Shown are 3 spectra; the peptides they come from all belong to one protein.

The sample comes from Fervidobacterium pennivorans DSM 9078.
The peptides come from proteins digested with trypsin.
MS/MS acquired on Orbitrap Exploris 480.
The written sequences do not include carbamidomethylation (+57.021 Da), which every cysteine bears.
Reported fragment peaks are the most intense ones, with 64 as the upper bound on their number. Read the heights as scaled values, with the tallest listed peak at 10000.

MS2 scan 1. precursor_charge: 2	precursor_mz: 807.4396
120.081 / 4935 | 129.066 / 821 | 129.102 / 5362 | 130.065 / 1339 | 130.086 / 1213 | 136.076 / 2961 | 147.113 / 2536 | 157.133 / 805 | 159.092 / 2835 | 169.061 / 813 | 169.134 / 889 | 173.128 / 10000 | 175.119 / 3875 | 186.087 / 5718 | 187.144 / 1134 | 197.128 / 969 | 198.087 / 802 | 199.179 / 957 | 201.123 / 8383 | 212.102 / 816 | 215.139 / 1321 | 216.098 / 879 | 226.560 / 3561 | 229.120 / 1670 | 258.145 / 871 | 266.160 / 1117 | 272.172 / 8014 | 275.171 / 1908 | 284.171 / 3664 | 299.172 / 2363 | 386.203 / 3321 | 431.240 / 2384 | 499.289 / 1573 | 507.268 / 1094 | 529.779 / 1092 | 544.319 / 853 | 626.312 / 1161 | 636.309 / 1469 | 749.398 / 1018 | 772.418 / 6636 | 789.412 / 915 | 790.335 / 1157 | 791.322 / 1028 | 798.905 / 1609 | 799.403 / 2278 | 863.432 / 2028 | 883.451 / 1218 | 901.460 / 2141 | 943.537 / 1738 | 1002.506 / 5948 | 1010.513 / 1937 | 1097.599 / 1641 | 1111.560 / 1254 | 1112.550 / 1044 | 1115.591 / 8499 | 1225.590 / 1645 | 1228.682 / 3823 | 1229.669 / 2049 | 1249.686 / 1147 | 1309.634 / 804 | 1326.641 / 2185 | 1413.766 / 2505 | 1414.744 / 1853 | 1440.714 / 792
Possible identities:
  TVGQILTEPMLFHK (confidence 99%)
Interpreted peaks: 173.128 [a2]; 1115.591 [y9]; 201.123 [b2]; 772.418 [y6]; 1002.506 [y8]; 186.087 [int GQ]; 129.102 [y1-H2O]; 120.081 [F immonium]; 1228.682 [y10]; 284.171 [y2]; 386.203 [b4]; 147.113 [y1]; 1413.766 [y12]; 431.240 [y3]; 299.172 [int GQI]; 901.460 [y7]; 499.289 [b5]; 215.139 [int LT]; 883.451 [y7-H2O]; 130.086 [y1-NH3]; 626.312 [int PMLFH]; 187.144 [int LT-CO]; 266.160 [y2-H2O]; 197.128 [int LT-H2O]; 258.145 [b3]; 544.319 [y4]

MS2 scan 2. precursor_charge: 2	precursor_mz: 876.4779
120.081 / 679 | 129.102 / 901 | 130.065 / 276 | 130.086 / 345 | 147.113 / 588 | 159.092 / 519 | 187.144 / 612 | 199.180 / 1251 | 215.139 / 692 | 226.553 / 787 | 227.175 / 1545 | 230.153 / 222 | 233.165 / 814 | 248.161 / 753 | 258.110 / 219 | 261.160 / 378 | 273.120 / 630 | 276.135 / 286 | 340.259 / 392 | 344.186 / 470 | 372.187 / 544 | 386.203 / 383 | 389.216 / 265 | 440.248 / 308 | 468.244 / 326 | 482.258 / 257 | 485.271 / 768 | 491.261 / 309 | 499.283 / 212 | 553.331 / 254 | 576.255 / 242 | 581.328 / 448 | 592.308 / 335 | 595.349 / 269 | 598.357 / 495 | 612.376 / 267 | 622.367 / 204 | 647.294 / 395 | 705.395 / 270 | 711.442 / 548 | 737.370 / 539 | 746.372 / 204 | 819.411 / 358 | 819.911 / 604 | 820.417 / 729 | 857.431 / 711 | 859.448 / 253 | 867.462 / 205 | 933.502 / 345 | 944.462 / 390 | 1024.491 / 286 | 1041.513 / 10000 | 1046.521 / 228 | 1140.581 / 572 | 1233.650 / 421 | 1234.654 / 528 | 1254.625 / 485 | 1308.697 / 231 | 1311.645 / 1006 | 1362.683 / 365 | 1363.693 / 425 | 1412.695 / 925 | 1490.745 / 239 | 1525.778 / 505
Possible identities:
  IILTGNVPSPIARPSGC (confidence 99%)
Interpreted peaks: 1041.513 [y10]; 227.175 [b2]; 199.180 [a2]; 1311.645 [y13]; 1412.695 [y14]; 857.431 [y8]; 215.139 [int LT]; 273.120 [int TGN]; 187.144 [int LT-CO]; 1140.581 [y11]; 711.442 [b7]; 372.187 [int TGNV]; 1525.778 [y15]; 1254.625 [y12]; 647.294 [y6]; 340.259 [b3]; 944.462 [y9]; 386.203 [int LTGN]; 1024.491 [y10-NH3]; 595.349 [b6-NH3]; 612.376 [b6]; 576.255 [y5]; 622.367 [int PSPIAR]

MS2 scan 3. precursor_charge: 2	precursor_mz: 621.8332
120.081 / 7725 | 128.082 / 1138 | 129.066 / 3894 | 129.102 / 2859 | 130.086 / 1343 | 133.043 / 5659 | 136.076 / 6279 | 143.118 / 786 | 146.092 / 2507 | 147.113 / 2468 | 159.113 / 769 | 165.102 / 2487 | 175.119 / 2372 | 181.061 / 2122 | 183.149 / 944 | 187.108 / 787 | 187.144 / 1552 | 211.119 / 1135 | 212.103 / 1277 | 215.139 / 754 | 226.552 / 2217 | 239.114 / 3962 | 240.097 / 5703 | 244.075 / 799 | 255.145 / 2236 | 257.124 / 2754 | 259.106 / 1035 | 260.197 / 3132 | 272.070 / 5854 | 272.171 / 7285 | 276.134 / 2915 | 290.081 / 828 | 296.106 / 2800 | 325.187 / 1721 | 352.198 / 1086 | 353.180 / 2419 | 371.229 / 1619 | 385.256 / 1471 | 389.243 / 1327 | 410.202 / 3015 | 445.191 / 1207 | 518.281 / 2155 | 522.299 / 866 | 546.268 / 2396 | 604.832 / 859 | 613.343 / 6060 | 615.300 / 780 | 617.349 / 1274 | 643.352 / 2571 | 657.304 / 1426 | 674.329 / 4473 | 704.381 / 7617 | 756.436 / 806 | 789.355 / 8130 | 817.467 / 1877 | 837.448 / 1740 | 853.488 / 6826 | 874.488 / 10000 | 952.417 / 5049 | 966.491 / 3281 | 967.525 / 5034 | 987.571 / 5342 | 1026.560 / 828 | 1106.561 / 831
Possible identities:
  FQNPIGSLNPR (confidence 98%)
Interpreted peaks: 120.081 [F immonium]; 272.171 [y2]; 853.488 [y8]; 967.525 [y9]; 276.134 [b2]; 643.352 [y6]; 175.119 [y1]; 255.145 [y2-NH3]; 325.187 [int NPI]; 371.229 [int IGSL]; 259.106 [b2-NH3]; 756.436 [y7]

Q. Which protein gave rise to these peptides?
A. Oligopeptide/dipeptide ABC transporter, ATP-binding protein (Ferpe_1836, H9UEE4).

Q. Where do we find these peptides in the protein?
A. FQNPIGSLNPR (102-112), TVGQILTEPMLFHK (114-127), IILTGNVPSPIARPSGC (277-293).

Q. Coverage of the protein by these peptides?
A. Coverage by residue: 42 of 332 (13%).